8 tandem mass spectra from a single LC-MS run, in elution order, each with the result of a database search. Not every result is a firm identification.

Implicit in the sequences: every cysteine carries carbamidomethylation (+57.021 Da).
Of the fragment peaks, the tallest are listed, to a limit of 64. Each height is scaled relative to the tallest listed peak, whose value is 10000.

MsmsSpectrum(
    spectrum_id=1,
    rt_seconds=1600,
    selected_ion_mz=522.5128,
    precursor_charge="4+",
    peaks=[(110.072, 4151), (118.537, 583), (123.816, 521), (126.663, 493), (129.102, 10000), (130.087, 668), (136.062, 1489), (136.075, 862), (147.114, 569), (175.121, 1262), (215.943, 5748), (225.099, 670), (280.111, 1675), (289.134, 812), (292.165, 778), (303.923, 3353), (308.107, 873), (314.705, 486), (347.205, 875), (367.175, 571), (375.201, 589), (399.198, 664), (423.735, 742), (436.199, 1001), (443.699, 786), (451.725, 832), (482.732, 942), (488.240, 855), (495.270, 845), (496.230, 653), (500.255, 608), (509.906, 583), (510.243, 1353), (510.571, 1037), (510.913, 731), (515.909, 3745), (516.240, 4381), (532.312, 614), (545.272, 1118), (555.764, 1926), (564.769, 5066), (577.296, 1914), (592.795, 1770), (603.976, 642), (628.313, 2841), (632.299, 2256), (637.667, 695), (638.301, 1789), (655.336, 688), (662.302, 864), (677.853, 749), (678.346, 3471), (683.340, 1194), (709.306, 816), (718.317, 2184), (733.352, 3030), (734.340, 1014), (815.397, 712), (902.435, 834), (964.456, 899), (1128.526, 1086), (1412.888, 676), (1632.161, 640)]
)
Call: YKGPARDPGGAGGAVTSSSHSK (90%)
Modifications: none; From protein: Protein FAM83H (Fam83h, Q148V8); Order taken from the database: Y1-K2, G3-G10, A11-G13, S19-S21
Assigned peaks: y1 = 147.114, y5 = 545.272, y6 = 632.299, y7 = 733.352, y7^2+ = 367.175, b2 = 292.165, b10^2+ = 500.255, b13^2+ = 592.795, b14^2+ = 628.313, b15^2+ = 677.853, b18^2+ = 815.397, y1-18 = 129.102, y1-17 = 130.087, y13-17 = 1128.526, y13-17^2+ = 564.769, b12-17^2+ = 555.764, immonium H = 110.072, immonium Y = 136.075
Probably co-isolated: KCFPESHTTEATR (3+, m/z 521.91): y1 = 175.121, b2 = 289.134, y3 = 347.205, b3 = 436.199, y5 = 577.296, b5 = 662.302, y6 = 678.346, y8 = 902.435

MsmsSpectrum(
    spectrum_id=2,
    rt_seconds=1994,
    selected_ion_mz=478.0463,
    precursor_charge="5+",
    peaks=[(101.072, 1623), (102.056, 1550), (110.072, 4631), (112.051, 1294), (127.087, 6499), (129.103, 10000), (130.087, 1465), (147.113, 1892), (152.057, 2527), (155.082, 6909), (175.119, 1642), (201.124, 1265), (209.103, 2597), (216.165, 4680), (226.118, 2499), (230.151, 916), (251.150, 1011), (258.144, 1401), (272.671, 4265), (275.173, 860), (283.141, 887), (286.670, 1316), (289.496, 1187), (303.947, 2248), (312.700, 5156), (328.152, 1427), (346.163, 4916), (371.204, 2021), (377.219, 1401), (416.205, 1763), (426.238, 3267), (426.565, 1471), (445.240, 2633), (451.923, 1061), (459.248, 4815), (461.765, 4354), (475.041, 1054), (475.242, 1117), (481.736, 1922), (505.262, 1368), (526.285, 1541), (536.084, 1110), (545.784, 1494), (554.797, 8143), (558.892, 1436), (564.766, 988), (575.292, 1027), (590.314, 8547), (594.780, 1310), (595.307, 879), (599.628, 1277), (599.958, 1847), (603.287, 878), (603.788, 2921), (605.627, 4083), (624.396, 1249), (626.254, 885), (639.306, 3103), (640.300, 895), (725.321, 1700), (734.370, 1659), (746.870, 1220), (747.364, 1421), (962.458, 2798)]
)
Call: AHHLIGAGHSSEVKPMTQTEQK (99%)
Modifications: none; From protein: Interferon-induced helicase C domain-containing protein 1 (Ifih1, Q8R5F7); Order taken from the database: A1-H2, G6-H9, S10-V13, P15-M16, T17-Q18, T19-E20
Assigned peaks: y1 = 147.113, y2 = 275.173, y4 = 505.262, y6 = 734.370, y8 = 962.458, y8^2+ = 481.736, y9^2+ = 545.784, y13^2+ = 746.870, y17^3+ = 605.627, b2 = 209.103, b3 = 346.163, b4 = 459.248, b5^2+ = 286.670, b21^3+ = 747.364, y1-18 = 129.103, y1-17 = 130.087, y2-17 = 258.144, b3-18 = 328.152, immonium Q = 101.072, immonium E = 102.056, immonium H = 110.072

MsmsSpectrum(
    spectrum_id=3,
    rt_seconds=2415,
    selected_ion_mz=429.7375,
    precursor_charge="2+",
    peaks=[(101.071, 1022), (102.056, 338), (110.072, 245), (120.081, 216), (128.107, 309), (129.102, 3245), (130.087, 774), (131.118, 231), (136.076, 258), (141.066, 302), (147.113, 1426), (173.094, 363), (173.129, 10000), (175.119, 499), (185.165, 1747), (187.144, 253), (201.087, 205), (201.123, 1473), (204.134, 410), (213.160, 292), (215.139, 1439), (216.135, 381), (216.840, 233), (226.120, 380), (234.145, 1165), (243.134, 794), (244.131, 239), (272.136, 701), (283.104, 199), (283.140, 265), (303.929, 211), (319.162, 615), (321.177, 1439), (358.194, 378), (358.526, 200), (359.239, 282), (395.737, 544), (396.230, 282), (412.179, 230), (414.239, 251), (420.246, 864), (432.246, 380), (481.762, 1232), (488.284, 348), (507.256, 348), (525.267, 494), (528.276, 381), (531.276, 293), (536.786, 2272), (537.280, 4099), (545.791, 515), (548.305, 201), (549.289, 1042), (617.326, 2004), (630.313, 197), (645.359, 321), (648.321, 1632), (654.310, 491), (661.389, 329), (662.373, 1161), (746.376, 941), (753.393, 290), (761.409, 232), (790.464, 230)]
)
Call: IQEELAR (55%); else PAKDKDGK (10%); else QLEEALR (5%)
Assigned peaks, taking the likeliest candidate: y1 = 175.119, y3 = 359.239, y4 = 488.284, y5 = 617.326, immonium Q = 101.071, immonium E = 102.056

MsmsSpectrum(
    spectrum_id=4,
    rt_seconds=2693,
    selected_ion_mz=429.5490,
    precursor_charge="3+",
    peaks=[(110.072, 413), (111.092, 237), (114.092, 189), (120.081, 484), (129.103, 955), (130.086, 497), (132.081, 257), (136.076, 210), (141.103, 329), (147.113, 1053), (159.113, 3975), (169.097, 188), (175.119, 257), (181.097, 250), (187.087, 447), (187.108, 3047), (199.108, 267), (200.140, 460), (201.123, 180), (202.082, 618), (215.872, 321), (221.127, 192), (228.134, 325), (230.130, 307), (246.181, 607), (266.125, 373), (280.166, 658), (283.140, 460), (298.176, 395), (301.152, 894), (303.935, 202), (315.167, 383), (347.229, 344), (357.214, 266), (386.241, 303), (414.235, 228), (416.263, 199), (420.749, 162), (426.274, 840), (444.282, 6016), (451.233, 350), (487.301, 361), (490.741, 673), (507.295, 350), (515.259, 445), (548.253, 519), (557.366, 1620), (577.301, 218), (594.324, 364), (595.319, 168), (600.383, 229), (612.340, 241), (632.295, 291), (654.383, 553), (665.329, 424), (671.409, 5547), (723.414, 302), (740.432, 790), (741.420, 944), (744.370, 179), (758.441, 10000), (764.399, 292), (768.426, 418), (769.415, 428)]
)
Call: AWGAHVTAVCSK (90%)
Modifications: only the fixed ones; From protein: NAD(P)H oxidoreductase RTN4IP1, mitochondrial (Rtn4ip1, Q924D0); Order taken from the database: A1-W2, G3-A4, T7-S11
Assigned peaks: y1 = 147.113, y6 = 665.329, y7 = 764.399, y8^2+ = 451.233, y10^2+ = 515.259, y1-18 = 129.103, y1-17 = 130.086, a2 = 230.130, immonium H = 110.072
Probably co-isolated: VSNLPTVK (2+, m/z 429.26): b2 = 187.108, y2 = 246.181, b3 = 301.152, y3 = 347.229, b4 = 414.235, y4 = 444.282, y5 = 557.366, b6 = 612.340, y6 = 671.409, y7 = 758.441

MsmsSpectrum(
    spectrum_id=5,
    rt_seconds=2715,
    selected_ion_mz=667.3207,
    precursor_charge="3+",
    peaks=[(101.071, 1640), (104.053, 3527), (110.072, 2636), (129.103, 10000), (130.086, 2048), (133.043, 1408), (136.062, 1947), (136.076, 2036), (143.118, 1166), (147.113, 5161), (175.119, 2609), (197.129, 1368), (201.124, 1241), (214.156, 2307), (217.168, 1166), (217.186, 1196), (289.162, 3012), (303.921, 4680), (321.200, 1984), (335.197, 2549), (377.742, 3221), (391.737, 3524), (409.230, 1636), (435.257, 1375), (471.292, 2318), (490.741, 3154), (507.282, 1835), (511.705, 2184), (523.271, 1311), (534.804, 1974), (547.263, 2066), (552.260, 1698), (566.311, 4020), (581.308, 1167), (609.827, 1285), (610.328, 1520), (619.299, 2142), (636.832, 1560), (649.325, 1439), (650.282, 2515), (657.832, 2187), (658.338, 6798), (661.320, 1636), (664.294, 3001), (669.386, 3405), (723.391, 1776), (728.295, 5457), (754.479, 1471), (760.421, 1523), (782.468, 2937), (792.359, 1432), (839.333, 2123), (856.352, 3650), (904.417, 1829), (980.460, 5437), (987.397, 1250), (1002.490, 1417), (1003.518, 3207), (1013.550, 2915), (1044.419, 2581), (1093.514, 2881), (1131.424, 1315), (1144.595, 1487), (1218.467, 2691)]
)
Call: KGRPMVISSGMQSM[Oxidation]DTMK (60%); else KGRPMVISSGMQSMDTM[Oxidation]K (30%)
From protein: N-acetylneuraminate-9-phosphate synthase (Nans, Q99J77)
Assigned peaks, taking the likeliest candidate: y1 = 147.113, y6 = 728.295, y7 = 856.352, y8 = 987.397, y9 = 1044.419, y11 = 1218.467, b6 = 669.386, b6^2+ = 335.197, b7 = 782.468, b7^2+ = 391.737, b8^2+ = 435.257, b10 = 1013.550, b10^2+ = 507.282, b11 = 1144.595, b12^2+ = 636.832, y1-18 = 129.103, y1-17 = 130.086, y6-64 = 664.294, y7-64 = 792.359, y7-17 = 839.333, a7 = 754.479, precursor-18^3+ = 661.320, immonium Q = 101.071, immonium M = 104.053

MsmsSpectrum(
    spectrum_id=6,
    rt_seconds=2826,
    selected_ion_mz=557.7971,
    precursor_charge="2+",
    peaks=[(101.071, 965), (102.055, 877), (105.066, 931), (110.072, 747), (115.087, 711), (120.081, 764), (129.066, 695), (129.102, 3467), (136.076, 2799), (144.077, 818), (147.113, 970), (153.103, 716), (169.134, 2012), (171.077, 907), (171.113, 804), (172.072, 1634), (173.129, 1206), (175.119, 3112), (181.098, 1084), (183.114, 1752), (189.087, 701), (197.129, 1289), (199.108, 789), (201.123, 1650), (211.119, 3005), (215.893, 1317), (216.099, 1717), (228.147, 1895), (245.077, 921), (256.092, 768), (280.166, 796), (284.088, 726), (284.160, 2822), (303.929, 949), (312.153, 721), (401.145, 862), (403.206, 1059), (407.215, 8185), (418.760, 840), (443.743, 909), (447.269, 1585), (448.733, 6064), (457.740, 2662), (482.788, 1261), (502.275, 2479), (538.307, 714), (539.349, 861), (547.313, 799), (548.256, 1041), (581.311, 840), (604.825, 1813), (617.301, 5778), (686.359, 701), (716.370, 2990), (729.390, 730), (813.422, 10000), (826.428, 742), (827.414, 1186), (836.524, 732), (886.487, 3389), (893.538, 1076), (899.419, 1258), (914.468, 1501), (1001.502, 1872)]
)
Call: ISTPVDVNNR (99%)
Modifications: none; From protein: T-complex protein 1 subunit gamma (Cct3, P80318); Order taken from the database: none
Assigned peaks: y1 = 175.119, y3 = 403.206, y4 = 502.275, y5 = 617.301, y6 = 716.370, y7 = 813.422, y7^2+ = 407.215, y8 = 914.468, y8^2+ = 457.740, y9 = 1001.502, b2 = 201.123, b8 = 826.428, y8-18^2+ = 448.733, b2-18 = 183.114, b3-18 = 284.160, a2 = 173.129, internal-PV-28 = 169.134, internal-ST-18 = 171.077, internal-TP-28 = 171.113, internal-TP-18 = 181.098, internal-ST = 189.087, internal-PV = 197.129, internal-TP = 199.108

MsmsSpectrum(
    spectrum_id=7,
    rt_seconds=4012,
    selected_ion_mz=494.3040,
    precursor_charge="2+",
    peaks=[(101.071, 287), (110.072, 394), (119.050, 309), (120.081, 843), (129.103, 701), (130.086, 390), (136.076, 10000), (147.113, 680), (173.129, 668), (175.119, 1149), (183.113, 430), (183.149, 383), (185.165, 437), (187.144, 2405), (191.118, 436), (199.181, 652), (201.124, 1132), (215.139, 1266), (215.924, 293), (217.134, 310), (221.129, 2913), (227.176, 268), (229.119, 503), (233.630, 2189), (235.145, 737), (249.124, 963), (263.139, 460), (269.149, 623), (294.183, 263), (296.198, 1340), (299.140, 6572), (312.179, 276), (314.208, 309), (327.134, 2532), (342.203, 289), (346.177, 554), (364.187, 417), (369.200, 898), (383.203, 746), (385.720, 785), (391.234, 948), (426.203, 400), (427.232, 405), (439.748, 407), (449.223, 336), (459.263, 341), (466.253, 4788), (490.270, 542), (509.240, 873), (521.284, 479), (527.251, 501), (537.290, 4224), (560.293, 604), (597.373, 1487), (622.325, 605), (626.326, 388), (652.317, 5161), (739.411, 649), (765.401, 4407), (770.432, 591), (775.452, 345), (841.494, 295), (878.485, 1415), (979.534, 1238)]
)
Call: VLIRDPFK (90%)
Modifications: none; From protein: Arsenite methyltransferase (As3mt, Q91WU5); Order taken from the database: V1-L2, I3-D5
Assigned peaks: y1 = 147.113, y2 = 294.183, y3 = 391.234, y6 = 775.452, b5 = 597.373, b7 = 841.494, y1-18 = 129.103, y1-17 = 130.086, a2 = 185.165, immonium F = 120.081

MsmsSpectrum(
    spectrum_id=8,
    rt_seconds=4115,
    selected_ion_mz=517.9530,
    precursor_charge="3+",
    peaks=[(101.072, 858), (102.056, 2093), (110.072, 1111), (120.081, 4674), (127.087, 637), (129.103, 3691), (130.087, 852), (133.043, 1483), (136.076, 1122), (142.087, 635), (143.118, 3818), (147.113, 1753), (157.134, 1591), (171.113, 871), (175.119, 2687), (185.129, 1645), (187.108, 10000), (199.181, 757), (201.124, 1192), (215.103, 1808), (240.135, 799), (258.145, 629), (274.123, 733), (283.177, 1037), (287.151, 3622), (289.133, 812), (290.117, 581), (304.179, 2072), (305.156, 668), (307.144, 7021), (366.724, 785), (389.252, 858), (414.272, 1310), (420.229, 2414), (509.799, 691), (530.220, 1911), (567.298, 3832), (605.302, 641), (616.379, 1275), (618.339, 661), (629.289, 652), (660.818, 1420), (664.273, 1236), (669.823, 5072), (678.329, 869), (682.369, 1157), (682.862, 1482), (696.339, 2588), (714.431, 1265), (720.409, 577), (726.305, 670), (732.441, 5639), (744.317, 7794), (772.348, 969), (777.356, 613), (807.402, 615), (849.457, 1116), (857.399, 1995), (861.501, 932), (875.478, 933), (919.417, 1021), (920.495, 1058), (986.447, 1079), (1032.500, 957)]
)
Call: GLQQHLCVVQLTR (90%)
Modifications: only the fixed ones; From protein: N-alpha-acetyltransferase 25, NatB auxiliary subunit (Naa25, Q8BWZ3); Order taken from the database: G1-L2, Q3-L6, C7-V8, V9-Q10, L11-T12
Assigned peaks: y1 = 175.119, y3 = 389.252, y5 = 616.379, y7 = 875.478, b2 = 171.113, y10-18^2+ = 618.339, y11-18^2+ = 682.369, y11-17^2+ = 682.862, a2 = 143.118, immonium Q = 101.072, immonium H = 110.072, immonium C(cam) = 133.043
Probably co-isolated: DVEREDIEFICK (3+, m/z 518.25): y1 = 147.113, b2 = 215.103, y2 = 307.144, y3 = 420.229, y4 = 567.298, b5 = 629.289, y5 = 696.339, b6 = 744.317, b7 = 857.399, b8 = 986.447

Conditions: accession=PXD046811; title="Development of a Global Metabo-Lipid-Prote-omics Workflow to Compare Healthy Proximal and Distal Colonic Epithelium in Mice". Organism: Mus musculus. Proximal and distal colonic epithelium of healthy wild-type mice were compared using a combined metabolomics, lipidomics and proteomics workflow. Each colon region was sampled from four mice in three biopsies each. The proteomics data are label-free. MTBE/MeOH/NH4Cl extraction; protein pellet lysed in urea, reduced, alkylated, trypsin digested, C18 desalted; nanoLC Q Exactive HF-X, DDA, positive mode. Sample details: genotype: wild type; health: healthy. The digest was prepared with trypsin. Acquisition: HCD on Q Exactive HF-X.